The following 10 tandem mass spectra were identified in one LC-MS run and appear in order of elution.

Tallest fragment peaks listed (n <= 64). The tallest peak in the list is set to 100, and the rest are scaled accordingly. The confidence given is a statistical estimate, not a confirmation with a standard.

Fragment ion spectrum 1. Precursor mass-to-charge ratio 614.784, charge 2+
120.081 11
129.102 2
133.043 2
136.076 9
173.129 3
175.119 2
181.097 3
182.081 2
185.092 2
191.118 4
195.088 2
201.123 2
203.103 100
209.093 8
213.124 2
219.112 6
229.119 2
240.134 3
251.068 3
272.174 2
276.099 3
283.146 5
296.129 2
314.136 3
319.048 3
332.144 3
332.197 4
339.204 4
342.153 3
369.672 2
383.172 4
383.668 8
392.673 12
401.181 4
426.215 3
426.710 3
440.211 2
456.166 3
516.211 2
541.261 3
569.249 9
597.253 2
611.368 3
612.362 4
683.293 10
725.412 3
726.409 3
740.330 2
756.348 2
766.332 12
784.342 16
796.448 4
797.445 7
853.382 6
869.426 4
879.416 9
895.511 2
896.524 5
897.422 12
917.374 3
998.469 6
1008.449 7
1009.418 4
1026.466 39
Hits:
1. HGTC(+57.02)INTIEPS | 0.99
Theoretical neutral mass: 1227.5554 Da
Backbone bonds with an ion: 7 of 10
Organism: Aspergillus oryzae
Precursor neutral mass: 1227.553 Da
Fragment matches: 133.043 -> imm(C(cam)), 185.092 -> y2-H2O, 195.088 -> b2, 203.103 -> y2, 314.136 -> y3-H2O, 332.144 -> y3, 342.153 -> b6^2+, 383.668 -> b7-H2O^2+, 392.673 -> b7^2+, 440.211 -> b8-H2O^2+, 456.166 -> b4, 569.249 -> b5, 683.293 -> b6, 756.348 -> a7, 766.332 -> b7-H2O, 784.342 -> b7, 869.426 -> a8, 879.416 -> b8-H2O, 897.422 -> b8, 998.469 -> a9, 1008.449 -> b9-H2O, 1026.466 -> b9

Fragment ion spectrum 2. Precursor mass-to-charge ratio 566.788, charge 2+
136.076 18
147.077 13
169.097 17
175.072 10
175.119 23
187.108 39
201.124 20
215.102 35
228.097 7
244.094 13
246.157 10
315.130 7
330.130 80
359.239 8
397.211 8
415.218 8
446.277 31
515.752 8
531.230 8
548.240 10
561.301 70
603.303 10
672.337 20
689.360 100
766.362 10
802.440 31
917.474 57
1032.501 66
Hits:
1. VDDLQDSIAR isolated at M+1 | 0.99
Theoretical neutral mass: 1130.5568 Da
Backbone bonds with an ion: 9 of 9
Organism: Aspergillus oryzae
Precursor neutral mass: 1131.561 Da (M+1 peak)
Fragment matches: 175.119 -> y1, 187.108 -> a2, 201.124 -> int SI, 215.102 -> b2, 244.094 -> int QD, 246.157 -> y2, 330.130 -> b3, 359.239 -> y3, 446.277 -> y4, 561.301 -> y5, 672.337 -> y6-NH3, 689.360 -> y6, 802.440 -> y7, 917.474 -> y8, 1032.501 -> y9

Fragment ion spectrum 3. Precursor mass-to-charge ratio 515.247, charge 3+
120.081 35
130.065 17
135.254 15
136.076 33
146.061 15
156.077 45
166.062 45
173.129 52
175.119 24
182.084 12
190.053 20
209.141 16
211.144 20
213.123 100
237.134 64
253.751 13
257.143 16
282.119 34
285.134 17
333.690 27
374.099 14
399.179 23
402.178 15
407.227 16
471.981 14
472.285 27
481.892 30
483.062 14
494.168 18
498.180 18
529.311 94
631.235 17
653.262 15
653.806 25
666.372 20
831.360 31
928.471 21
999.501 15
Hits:
1. VHFC(+57.02)ADFHGPSIR isolated at M+1 | 0.99
Theoretical neutral mass: 1541.7198 Da
Backbone bonds with an ion: 9 of 12
Organism: Aspergillus oryzae
Precursor neutral mass: 1542.719 Da (M+1 peak)
Fragment matches: 120.081 -> imm(F), 175.119 -> y1, 209.141 -> a2, 237.134 -> b2, 333.690 -> y6^2+, 407.227 -> y7^2+, 472.285 -> y4, 481.892 -> y12^3+, 494.168 -> int FC(+57.02)AD, 529.311 -> y5, 653.806 -> y11^2+, 666.372 -> y6, 928.471 -> y8, 999.501 -> y9

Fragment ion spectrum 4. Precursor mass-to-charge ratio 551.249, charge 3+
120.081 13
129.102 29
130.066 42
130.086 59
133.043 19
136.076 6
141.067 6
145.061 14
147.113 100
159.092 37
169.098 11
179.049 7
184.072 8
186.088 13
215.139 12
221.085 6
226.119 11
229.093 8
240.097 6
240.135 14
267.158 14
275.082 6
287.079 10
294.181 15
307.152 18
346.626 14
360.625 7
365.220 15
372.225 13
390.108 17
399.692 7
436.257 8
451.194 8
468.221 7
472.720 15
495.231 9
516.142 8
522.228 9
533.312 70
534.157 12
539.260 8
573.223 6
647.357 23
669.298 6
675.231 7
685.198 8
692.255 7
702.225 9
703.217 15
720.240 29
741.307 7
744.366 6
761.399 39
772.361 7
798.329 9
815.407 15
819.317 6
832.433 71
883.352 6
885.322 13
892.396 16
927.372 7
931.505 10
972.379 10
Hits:
1. GSC(+57.02)NDWVANNPAAFK isolated at M+1 | 0.99
Theoretical neutral mass: 1649.7256 Da
Backbone bonds with an ion: 11 of 14
Organism: Aspergillus oryzae
Precursor neutral mass: 1650.725 Da (M+1 peak)
Fragment matches: 120.081 -> imm(F), 129.102 -> y1-H2O, 130.086 -> y1-NH3, 133.043 -> imm(C(cam)), 145.061 -> b2, 147.113 -> y1, 159.092 -> imm(W), 169.098 -> int PA, 186.088 -> int AN, 229.093 -> int NN, 240.135 -> int PAA, 267.158 -> y5^2+, 275.082 -> int C(+57.02)N, 287.079 -> b3-H2O, 294.181 -> y2, 365.220 -> y3, 390.108 -> int C(+57.02)ND, 436.257 -> y4, 533.312 -> y5, 534.157 -> b5, 647.357 -> y6, 702.225 -> b6-H2O, 703.217 -> b6-NH3, 720.240 -> b6, 744.366 -> y7-NH3, 761.399 -> y7, 815.407 -> y8-NH3, 819.317 -> b7, 832.433 -> y8, 931.505 -> y9

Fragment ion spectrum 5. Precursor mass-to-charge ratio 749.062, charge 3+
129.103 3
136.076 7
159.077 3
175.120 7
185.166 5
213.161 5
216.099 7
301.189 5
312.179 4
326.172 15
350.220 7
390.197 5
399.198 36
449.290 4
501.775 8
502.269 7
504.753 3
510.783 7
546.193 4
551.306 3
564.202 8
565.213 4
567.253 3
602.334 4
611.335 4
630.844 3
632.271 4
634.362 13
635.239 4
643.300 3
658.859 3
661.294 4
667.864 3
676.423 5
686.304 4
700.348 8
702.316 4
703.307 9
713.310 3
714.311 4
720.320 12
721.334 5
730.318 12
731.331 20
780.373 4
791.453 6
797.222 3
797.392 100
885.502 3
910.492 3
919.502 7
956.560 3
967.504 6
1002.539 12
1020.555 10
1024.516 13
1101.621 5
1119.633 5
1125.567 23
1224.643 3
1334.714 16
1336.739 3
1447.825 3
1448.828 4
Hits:
1. VLHVNIDQTVTGGIPGTTEHR isolated at M+1 | 0.99
Theoretical neutral mass: 2243.1658 Da
Backbone bonds with an ion: 15 of 20
Organism: Aspergillus oryzae
Precursor neutral mass: 2244.164 Da (M+1 peak)
Fragment matches: 159.077 -> int TG, 175.120 -> y1, 185.166 -> a2, 213.161 -> b2, 216.099 -> int TGG, 312.179 -> y2, 350.220 -> b3, 390.197 -> y7-H2O^2+, 399.198 -> y7^2+, 449.290 -> b4, 501.775 -> b9-H2O^2+, 502.269 -> b9-NH3^2+, 510.783 -> b9^2+, 551.306 -> b10-H2O^2+, 602.334 -> b11-NH3^2+, 630.844 -> b12-NH3^2+, 658.859 -> b13-H2O^2+, 667.864 -> b13^2+, 676.423 -> b6, 700.348 -> y6, 780.373 -> y7-NH3, 791.453 -> b7, 797.392 -> y7, 910.492 -> y8, 919.502 -> b8, 967.504 -> y9, 1002.539 -> b9-H2O, 1020.555 -> b9, 1024.516 -> y10, 1101.621 -> b10-H2O, 1119.633 -> b10, 1125.567 -> y11, 1224.643 -> y12, 1334.714 -> b13, 1447.825 -> b14, 1448.828 -> b14 iso1

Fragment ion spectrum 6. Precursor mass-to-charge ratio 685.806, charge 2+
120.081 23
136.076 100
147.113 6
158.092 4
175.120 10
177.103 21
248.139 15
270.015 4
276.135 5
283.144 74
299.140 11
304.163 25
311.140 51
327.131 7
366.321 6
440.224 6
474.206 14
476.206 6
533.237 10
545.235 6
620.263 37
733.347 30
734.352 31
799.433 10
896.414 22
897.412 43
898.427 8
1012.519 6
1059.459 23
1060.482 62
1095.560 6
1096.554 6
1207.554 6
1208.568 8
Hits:
1. YFYYLSGGDER isolated at M+1 | 0.99
Theoretical neutral mass: 1368.5986 Da
Backbone bonds with an ion: 8 of 10
Organism: Aspergillus oryzae
Precursor neutral mass: 1369.597 Da (M+1 peak)
Fragment matches: 120.081 -> imm(F), 136.076 -> imm(Y), 158.092 -> y1-NH3, 175.120 -> y1, 283.144 -> a2, 304.163 -> y2, 311.140 -> b2, 474.206 -> b3, 476.206 -> y4, 533.237 -> y5, 620.263 -> y6, 733.347 -> y7, 734.352 -> y7 iso1, 896.414 -> y8, 897.412 -> y8 iso1, 1059.459 -> y9

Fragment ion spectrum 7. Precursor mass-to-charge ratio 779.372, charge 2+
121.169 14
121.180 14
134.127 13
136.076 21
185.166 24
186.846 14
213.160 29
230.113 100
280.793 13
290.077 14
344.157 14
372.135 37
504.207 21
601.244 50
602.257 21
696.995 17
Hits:
1. LVIDGM(+15.99)ALQPC(+57.02)NPN | 0.85
Theoretical neutral mass: 1556.7327 Da
Backbone bonds with an ion: 4 of 13
Organism: Aspergillus oryzae
Precursor neutral mass: 1556.729 Da
Fragment matches: 185.166 -> a2, 213.160 -> b2, 230.113 -> y2, 344.157 -> y3, 372.135 -> int PC(+57.02)N, 601.244 -> y5

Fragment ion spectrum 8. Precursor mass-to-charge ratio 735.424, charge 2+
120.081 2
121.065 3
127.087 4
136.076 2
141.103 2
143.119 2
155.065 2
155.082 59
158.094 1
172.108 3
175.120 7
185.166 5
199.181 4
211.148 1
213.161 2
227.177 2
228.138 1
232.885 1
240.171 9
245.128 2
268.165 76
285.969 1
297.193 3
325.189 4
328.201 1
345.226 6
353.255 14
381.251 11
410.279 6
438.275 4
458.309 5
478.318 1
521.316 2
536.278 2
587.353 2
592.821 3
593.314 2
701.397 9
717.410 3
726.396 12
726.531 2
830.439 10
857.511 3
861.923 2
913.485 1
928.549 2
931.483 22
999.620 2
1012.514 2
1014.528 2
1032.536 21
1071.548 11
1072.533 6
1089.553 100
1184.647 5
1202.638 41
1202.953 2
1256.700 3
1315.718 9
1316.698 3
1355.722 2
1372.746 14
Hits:
1. RLLGTVENELGIR | 0.85
Theoretical neutral mass: 1468.8362 Da
Backbone bonds with an ion: 6 of 12
Organism: Aspergillus oryzae
Precursor neutral mass: 1468.833 Da
Fragment matches: 158.094 -> y1-NH3, 175.120 -> y1, 328.201 -> y3-NH3, 345.226 -> y3, 458.309 -> y4, 587.353 -> y5, 701.397 -> y6, 830.439 -> y7

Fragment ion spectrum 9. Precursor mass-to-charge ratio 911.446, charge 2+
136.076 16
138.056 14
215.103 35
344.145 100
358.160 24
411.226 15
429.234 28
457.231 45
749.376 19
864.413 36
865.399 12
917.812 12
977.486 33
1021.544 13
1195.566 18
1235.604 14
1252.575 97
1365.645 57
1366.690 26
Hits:
1. VDEIIGW(+31.99)LDSNQTATK | 0.90
Theoretical neutral mass: 1820.8792 Da
Backbone bonds with an ion: 8 of 15
Organism: Aspergillus oryzae
Precursor neutral mass: 1820.877 Da
Fragment matches: 215.103 -> b2, 344.145 -> b3, 358.160 -> int DEI, 429.234 -> a4, 457.231 -> b4, 749.376 -> y7, 864.413 -> y8, 977.486 -> y9, 1195.566 -> y10, 1252.575 -> y11, 1365.645 -> y12

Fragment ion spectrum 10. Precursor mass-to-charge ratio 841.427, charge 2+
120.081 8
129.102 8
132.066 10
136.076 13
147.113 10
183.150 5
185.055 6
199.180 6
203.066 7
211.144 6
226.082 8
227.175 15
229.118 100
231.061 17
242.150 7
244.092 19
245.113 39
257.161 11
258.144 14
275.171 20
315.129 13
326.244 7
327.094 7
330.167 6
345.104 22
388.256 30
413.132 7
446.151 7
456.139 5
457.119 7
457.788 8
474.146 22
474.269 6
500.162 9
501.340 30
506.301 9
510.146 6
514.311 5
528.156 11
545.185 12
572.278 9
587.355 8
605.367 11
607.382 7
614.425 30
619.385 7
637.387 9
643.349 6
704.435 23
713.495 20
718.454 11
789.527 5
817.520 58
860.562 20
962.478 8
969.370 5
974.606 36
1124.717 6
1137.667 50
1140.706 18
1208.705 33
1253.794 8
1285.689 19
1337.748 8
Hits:
1. DDNEAYNFVLLLQK | 0.99
Theoretical neutral mass: 1680.8359 Da
Backbone bonds with an ion: 12 of 13
Organism: Aspergillus oryzae
Precursor neutral mass: 1680.839 Da
Fragment matches: 120.081 -> imm(F), 129.102 -> y1-H2O, 136.076 -> imm(Y), 147.113 -> y1, 199.180 -> int LL-CO, 203.066 -> a2, 226.082 -> int NE-H2O, 227.175 -> int LL, 231.061 -> b2, 242.150 -> int LQ, 244.092 -> int NE, 257.161 -> y2-H2O, 258.144 -> y2-NH3, 275.171 -> y2, 315.129 -> int NEA, 326.244 -> int VLL, 327.094 -> b3-H2O, 345.104 -> b3, 388.256 -> y3, 446.151 -> a4, 456.139 -> b4-H2O, 457.119 -> b4-NH3, 474.146 -> b4, 474.269 -> int NFVL, 501.340 -> y4, 528.156 -> b5-NH3, 545.185 -> b5, 614.425 -> y5, 713.495 -> y6, 860.562 -> y7, 974.606 -> y8, 1137.667 -> y9, 1208.705 -> y10, 1337.748 -> y11

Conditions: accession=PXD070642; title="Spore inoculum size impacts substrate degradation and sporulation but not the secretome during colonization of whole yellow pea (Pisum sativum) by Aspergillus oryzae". Organisms in this study: Lathyrus oleraceus and Aspergillus oryzae RIB40. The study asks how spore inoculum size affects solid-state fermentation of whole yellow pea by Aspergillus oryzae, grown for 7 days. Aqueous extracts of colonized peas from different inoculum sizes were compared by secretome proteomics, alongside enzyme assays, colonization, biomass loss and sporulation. Sample details: material: aqueous extract of colonized pea; time: 7 days; medium: whole yellow pea (solid-state fermentation). Enzyme used for proteolysis: trypsin. The measurements were made on Orbitrap Exploris 480.